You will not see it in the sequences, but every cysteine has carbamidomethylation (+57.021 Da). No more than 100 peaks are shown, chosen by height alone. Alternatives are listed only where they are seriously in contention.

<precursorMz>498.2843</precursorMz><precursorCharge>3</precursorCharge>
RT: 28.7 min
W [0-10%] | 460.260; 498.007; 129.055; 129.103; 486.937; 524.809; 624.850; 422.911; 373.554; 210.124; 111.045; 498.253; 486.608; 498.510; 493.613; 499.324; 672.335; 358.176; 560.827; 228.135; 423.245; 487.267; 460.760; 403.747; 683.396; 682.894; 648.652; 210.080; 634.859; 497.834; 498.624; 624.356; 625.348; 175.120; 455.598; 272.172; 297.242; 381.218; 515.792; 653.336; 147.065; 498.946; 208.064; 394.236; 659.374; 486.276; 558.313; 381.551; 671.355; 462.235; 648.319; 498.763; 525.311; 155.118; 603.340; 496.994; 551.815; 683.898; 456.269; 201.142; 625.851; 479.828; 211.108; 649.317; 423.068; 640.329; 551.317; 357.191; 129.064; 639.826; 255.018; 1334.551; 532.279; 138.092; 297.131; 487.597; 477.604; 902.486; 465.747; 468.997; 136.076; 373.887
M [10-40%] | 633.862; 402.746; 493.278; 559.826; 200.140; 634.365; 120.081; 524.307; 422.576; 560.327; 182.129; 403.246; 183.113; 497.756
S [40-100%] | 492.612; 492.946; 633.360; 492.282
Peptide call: QVFAKDKTFRPR [99%]
Mods: none; Monoisotopic mass: 1491.8310 Da; Matched intensity: 80%; Source protein: MOB kinase activator 3C (MOB3C, Q70IA8); Protein positions: 7-18; Protein's organism: Homo sapiens; Order not shown by the fragments: K7-R10
Fragment assignments: imm. F 120.081; y1 175.120; a2 200.140; a2 13C 201.142; b2-18 210.124; b2-17 211.108; b2 228.135; y2 272.172; b3-18 357.191; b3-17 358.176; y9^3 373.554; y9^3 13C 373.887; y6-17^2 394.236; y6^2 402.746; y6^2 13C 403.246; y6^2 13C2 403.747; y10^3 422.576; y10^3 13C 422.911; y10^3 13C2 423.245; y11^3 455.598; y7^2 460.260; y7^2 13C 460.760; internal FAKD 462.235; parent-18^3 492.282; parent-17^3 492.612; parent-17^3 13C 492.946; parent-17^3 13C2 493.278; parent-17^3 13C3 493.613; y8-17^2 515.792; y8^2 524.307; y8^2 13C 524.809; y8^2 13C2 525.311; y9-17^2 551.317; y9-17^2 13C 551.815; y4-17 558.313; y9^2 559.826; y9^2 13C 560.327; y9^2 13C2 560.827; y10-18^2 624.356; y10-17^2 624.850; y10-17^2 13C 625.348; y10-17^2 13C2 625.851; y10^2 633.360; y10^2 13C 633.862; y10^2 13C2 634.365; b6-18 671.355; b6-17 672.335; y11^2 682.894; y11^2 13C 683.396; y11^2 13C2 683.898; y7-17 902.486

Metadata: The analysed material came from Homo sapiens. The digest was prepared with trypsin. The method of fragmentation was HCD.